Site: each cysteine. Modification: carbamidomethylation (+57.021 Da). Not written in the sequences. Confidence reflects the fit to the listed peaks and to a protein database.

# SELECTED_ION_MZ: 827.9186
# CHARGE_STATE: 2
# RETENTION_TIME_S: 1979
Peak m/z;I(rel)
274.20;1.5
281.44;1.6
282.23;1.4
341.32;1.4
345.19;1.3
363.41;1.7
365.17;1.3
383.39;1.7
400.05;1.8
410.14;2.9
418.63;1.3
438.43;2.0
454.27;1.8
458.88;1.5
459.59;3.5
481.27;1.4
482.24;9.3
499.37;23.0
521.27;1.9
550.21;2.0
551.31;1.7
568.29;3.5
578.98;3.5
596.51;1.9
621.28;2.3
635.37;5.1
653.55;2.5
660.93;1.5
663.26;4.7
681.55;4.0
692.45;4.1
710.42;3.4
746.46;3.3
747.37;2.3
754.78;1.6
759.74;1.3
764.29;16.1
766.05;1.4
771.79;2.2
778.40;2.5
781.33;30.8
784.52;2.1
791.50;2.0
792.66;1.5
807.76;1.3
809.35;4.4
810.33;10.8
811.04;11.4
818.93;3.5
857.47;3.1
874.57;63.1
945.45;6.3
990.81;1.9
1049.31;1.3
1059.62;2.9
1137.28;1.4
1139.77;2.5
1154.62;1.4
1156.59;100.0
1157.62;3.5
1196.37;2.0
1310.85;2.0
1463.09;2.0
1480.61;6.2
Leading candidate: [+27.9949]-AAQSLPNAPGNFNAVR - 85%
PTMs: formylation on the N-terminus
Molecular formula: C71H111N23O23
Monoisotopic mass: 1653.8223 Da
Mass error: +0.2 ppm
Cleavages seen: 7 of 15
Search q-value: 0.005
Precursor neutral mass: 1653.823 Da
Interpreted peaks: 874.57 -> y8, 945.45 -> y9, 1059.62 -> y10, 1156.59 -> y11, 578.98 -> y11(2+), 635.37 -> y12(2+), 778.40 -> y15(2+), 499.37 -> b5, 710.42 -> b7, 781.33 -> b8, 1480.61 -> b15, 857.47 -> y8-17, 1139.77 -> y11-17, 482.24 -> b5-17, 692.45 -> b7-18, 764.29 -> b8-17, 568.29 -> a6, 818.93 -> precursor-18(2+), 1157.62 -> y11+i

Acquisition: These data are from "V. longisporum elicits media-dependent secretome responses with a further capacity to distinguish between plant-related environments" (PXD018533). Biological source: Verticillium longisporum. Experimental condition: strain: Vl43; material: culture supernatant (exoproteome); medium: simulated xylem medium; time: 4 days in test medium after 4 days pre-culture. The peptides result from digestion with trypsin. Instrument and fragmentation method: LTQ Orbitrap Velos, CID. MS2 resolution: low (0.5 m/z tolerance).